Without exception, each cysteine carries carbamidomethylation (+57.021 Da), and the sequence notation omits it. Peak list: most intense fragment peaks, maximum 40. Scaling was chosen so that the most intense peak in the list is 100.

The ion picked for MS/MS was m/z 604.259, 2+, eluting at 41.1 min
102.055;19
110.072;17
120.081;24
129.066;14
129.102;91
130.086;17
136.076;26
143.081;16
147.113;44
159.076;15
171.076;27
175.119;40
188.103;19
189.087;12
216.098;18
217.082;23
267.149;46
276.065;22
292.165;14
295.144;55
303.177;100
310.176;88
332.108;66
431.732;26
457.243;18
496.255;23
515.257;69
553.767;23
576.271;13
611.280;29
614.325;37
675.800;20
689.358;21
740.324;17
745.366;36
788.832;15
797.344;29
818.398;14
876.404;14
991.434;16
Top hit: TDDMMVPDQR
Confidence in the match: near certain, 99%
Modifications: none
Molecular formula: C47H78N14O19S2
Calculated monoisotopic mass: 1206.5009 Da
Protein's organism: Homo sapiens
Measured neutral mass: 1206.503 Da
Labelled peaks:
175.119  y1
303.177  y2
515.257  y4
614.325  y5
745.366  y6
876.404  y7
991.434  y8
217.082  b2
332.108  b3
189.087  a2

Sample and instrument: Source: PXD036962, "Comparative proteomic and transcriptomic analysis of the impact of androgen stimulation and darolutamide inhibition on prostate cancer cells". Species of origin: Homo sapiens. The sample: strain: VCaP; material: prostate cancer cell line. Digestion was done with trypsin. Run on Q Exactive Plus, fragmented with HCD.